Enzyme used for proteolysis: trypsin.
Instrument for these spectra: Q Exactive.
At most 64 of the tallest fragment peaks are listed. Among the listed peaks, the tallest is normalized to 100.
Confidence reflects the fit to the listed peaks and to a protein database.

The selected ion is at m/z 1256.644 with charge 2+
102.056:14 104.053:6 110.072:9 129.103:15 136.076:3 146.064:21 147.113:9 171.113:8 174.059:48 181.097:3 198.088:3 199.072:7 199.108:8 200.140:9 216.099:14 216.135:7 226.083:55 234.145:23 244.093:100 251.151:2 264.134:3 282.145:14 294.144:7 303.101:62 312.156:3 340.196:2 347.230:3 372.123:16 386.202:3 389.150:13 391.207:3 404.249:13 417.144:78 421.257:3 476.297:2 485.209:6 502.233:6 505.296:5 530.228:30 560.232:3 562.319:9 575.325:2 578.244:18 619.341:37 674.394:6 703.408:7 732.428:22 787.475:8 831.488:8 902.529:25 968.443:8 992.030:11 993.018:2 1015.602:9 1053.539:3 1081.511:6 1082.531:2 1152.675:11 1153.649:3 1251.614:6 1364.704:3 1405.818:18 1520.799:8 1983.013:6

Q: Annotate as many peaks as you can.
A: 147.11 = y1+, 234.15 = y2+, 347.23 = y3+, 404.25 = y4+, 505.30 = y5+, 562.32 = y6+, 619.34 = y7+, 732.43 = y8+, 831.49 = y9+, 902.53 = y10+, 1152.68 = y12+, 1405.82 = y15+, 703.41 = y15++, 992.03 = y20++, 174.06 = b1+, 303.10 = b2+, 417.14 = b3+, 530.23 = b4+, 129.10 = y1-H2O+, 216.14 = y2-H2O+, 146.06 = a1+, 389.15 = a3+, 502.23 = a4+, 171.11 = internal-AV, 181.10 = internal-PT-H2O, 198.09 = internal-GGT-H2O, 199.11 = internal-PT, 216.10 = internal-GGT, 226.08 = internal-EN-H2O, 244.09 = internal-EN, 251.15 = internal-HI, 391.21 = internal-GPVH, 421.26 = internal-VHIA, 578.24 = internal-PTTYD, 102.06 = Imm-E, 104.05 = Imm-M, 110.07 = Imm-H, 136.08 = Imm-Y

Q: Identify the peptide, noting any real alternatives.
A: [Acetyl]-MENLPTTYDGPVHIAVIGGTGLSK
Probability: 99%

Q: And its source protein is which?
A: S-methyl-5'-thioadenosine phosphorylase (NCU03963, Q7RZA5), residues 1 to 24.

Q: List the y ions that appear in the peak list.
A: y1, y2, y3, y4, y5, y6, y7, y8, y9, y10, y12, y15 and y20.

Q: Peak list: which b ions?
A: b1, b2, b3 and b4.

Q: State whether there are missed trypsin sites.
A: Missed cleavages: none.